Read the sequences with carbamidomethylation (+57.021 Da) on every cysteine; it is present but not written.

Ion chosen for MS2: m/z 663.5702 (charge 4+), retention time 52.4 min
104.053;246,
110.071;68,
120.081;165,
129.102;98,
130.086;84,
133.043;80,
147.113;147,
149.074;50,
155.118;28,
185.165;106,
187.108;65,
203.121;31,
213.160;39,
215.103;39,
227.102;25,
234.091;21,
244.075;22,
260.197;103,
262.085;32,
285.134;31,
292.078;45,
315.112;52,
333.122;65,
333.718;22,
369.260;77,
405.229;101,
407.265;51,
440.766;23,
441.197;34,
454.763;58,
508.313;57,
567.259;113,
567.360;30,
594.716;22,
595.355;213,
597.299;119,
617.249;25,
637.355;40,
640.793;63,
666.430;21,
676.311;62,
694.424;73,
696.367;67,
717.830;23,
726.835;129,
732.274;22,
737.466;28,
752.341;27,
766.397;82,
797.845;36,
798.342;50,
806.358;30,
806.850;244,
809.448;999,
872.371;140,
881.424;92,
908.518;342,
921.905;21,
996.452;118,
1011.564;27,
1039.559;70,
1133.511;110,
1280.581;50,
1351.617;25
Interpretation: LVRPEVDVMCTAFHDN[+0.9840]EETFLK
Confidence: 0.99
Mods: deamidation on N16
Formula: C116H179N29O38S2
Share of listed intensity explained: 91%
Bond coverage: 19 of 21
Residues the ladder does not order: L1-V2, P4-E5
Fragment annotation: immonium M at 104.053, immonium H at 110.071, immonium F at 120.081, y1-18 at 129.102, y1-17 at 130.086, immonium C(cam) at 133.043, y1 at 147.113, a2 at 185.165, internal-VD-28 at 187.108, b2 at 213.160, internal-VD at 215.103, internal-PE at 227.102, internal-CT-28 at 234.091, internal-CT-18 at 244.075, y2 at 260.197, internal-CT at 262.085, internal-FH at 285.134, internal-MC at 292.078, internal-CTA-18 at 315.112, internal-CTA at 333.122, b3 at 369.260, b7^2+ at 405.229, y3 at 407.265, internal-PEVD at 441.197, b8^2+ at 454.763, y4 at 508.313, y9^2+ at 567.259, a5 at 567.360, b5 at 595.355, y5 at 637.355, y10^2+ at 640.793, a6 at 666.430, y11^2+ at 676.311, b6 at 694.424, y12-18^2+ at 717.830, y12^2+ at 726.835, y6 at 766.397, y13-18^2+ at 797.845, y13-17^2+ at 798.342, y13^2+ at 806.850, b7 at 809.448, y14^2+ at 872.371, y7 at 881.424, b8 at 908.518, y15^2+ at 921.905, y8 at 996.452, a9 at 1011.564, b9 at 1039.559, y9 at 1133.511, y10 at 1280.581, y11 at 1351.617

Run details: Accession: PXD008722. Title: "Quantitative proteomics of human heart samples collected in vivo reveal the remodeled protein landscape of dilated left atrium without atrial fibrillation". Sample: Homo sapiens. The sample: material: right atrium biopsy; clinical group: mitral valve regurgitation; fraction: 1. The protease here was trypsin. The measurements used Q Exactive as the mass spectrometer and HCD for fragmentation.